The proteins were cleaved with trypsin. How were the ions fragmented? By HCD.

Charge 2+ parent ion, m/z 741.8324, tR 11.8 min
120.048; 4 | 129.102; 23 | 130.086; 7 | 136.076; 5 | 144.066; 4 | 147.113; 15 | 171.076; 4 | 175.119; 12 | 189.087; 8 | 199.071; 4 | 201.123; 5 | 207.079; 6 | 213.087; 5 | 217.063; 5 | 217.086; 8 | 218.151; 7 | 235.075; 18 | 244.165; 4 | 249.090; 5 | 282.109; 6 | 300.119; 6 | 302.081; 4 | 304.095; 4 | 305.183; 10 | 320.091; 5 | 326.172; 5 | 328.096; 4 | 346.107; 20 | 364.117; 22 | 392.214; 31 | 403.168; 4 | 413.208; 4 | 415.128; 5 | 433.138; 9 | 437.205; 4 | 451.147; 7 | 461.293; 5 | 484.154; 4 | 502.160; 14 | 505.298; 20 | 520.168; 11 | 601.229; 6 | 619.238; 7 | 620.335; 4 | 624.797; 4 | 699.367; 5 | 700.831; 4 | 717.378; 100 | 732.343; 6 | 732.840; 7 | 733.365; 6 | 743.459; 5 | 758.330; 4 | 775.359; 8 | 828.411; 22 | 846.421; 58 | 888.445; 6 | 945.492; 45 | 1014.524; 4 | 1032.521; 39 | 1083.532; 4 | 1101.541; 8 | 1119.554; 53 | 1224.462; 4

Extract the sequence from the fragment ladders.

The precursor m/z of 741.8324 at charge 2+ translates to a neutral mass of 1481.650 Da.

The y series goes from the C-terminus, and its starting value is water plus a proton (19.018):
y1 147.113: +128.095 = K
y2 218.151: +71.038 = A
y3 305.183: +87.032 = S
y4 392.214: +87.031 = S
y5 505.298: +113.084 = L/I
y7 717.378: +212.080 = a gap, perhaps D + P
y8 846.421: +129.043 = E
y9 945.492: +99.071 = V
y10 1032.521: +87.029 = S
y11 1119.554: +87.033 = S
MH+ exceeds the last y ion by 363.10, corresponding to an unassigned stretch

Here is the b series, read from the N-terminus and starting from a proton (1.007):
b? 364.117: +363.110 = an unassigned stretch
b? 451.147: +87.030 = S

Reading, N- to C-terminus: {363.110}SSVE{212.080}LSSAK (unresolved stretches are given as masses). Leu and Ile weigh the same, so both are written L.

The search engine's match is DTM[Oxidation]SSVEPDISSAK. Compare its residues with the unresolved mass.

363.110 Da is DTM[Oxidation], whose residues add up to 363.110.
212.080 Da is PD, whose residues add up to 212.080.
Its calculated mass is 1481.656 Da, and the precursor gives 1481.650.

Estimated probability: 99%
Annotation: 129.102 -> y1-H2O, 130.086 -> y1-NH3, 147.113 -> y1, 189.087 -> a2, 199.071 -> b2-H2O, 201.123 -> y2-NH3, 207.079 -> int(M[Oxidation]S-CO), 213.087 -> int(PD), 217.063 -> int(M[Oxidation]S-H2O), 218.151 -> y2, 235.075 -> int(M[Oxidation]S), 249.090 -> int(TM[Oxidation]), 300.119 -> b3-CH4SO, 305.183 -> y3, 326.172 -> int(VEP), 346.107 -> b3-H2O, 364.117 -> b3, 392.214 -> y4, 433.138 -> b4-H2O, 451.147 -> b4, 505.298 -> y5, 520.168 -> b5-H2O, 619.238 -> b6-H2O, 624.797 -> y12-H2O²⁺, 699.367 -> y7-H2O, 717.378 -> y7, 828.411 -> y8-H2O, 846.421 -> y8, 945.492 -> y9, 1032.521 -> y10, 1101.541 -> y11-H2O, 1119.554 -> y11